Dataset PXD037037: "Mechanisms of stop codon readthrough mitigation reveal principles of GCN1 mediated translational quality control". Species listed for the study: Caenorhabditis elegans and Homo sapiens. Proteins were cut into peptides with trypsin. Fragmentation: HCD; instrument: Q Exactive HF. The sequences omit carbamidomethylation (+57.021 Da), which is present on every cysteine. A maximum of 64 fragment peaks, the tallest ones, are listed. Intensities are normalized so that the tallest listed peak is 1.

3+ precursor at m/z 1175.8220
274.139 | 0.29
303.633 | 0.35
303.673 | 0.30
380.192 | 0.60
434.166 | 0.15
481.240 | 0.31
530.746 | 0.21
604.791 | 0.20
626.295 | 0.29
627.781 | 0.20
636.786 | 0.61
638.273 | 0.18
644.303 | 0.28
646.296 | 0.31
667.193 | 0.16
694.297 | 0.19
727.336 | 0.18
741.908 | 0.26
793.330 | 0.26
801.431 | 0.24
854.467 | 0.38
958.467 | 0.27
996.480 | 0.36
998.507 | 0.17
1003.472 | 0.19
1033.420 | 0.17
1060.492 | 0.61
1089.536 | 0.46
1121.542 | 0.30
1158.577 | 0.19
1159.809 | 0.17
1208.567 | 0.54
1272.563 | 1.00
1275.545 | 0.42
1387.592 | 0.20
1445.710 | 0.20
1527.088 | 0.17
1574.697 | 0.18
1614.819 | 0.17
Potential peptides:
1. IEHTYTGGVDSDLGEAMSDCDPDGPLM(+15.99)CHTTK	90%
Chemical formula: C143H221N39O57S4
Monoisotopic mass: 3524.4476 Da
Share of listed intensity explained: 62%
Residues whose order the peaks leave open: I1-H3, T6-V9, D10-D12, L13-E15, A16-C20, P22-D23, P25-L26, C28-K32
Annotated peaks:
380.192	b3+
481.240	b4+
530.746	y9++
604.791	y11-CH4SO++
626.295	b5-H2O+
627.781	y11-H2O++
636.786	y11++
638.273	b12++
644.303	b5+
646.296	y5+
694.297	y12++
727.336	b6-H2O+
793.330	y6+
958.467	b9+
1003.472	y8+
1060.492	y9+
1208.567	y11-CH4SO+
1272.563	y11+
1275.545	b12+
1387.592	y12+
1574.697	b15+